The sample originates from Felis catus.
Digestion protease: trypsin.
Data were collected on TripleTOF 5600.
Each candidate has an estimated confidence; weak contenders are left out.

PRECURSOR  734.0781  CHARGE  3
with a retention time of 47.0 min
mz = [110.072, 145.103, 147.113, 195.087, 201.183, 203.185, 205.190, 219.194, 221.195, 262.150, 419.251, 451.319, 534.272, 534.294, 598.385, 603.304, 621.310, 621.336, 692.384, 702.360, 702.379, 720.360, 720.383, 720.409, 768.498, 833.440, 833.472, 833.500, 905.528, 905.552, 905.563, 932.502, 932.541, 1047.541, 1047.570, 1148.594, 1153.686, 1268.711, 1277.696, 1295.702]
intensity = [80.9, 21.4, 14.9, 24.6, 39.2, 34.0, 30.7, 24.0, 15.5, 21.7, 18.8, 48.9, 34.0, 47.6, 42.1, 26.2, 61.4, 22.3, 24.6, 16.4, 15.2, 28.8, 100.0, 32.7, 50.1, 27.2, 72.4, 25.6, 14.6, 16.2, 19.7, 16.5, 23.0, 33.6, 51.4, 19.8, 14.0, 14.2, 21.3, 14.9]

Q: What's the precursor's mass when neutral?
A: 2199.212 Da, found by subtracting 1.00728 from the m/z and multiplying the difference by 3.

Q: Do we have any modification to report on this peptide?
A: Yes (an iTRAQ 8-plex tag on the N-terminus and an iTRAQ 8-plex tag on K14).

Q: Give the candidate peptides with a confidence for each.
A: [iTRAQ8plex]-NDSVIVDTFHGLFK[iTRAQ8plex]
Confidence: firm

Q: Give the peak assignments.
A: immonium H (110.072), internal HG (195.087), b(1) (419.251), y(1) (451.319), y(2) (598.385), b(3)-H2O (603.304), b(3) (621.310), b(4)-H2O (702.379), b(4) (720.383), y(4) (768.498), b(5) (833.472), y(5) (905.552), b(6) (932.541), b(7) (1047.570), b(8) (1148.594), y(7) (1153.686), y(8) (1268.711), b(9) (1295.702)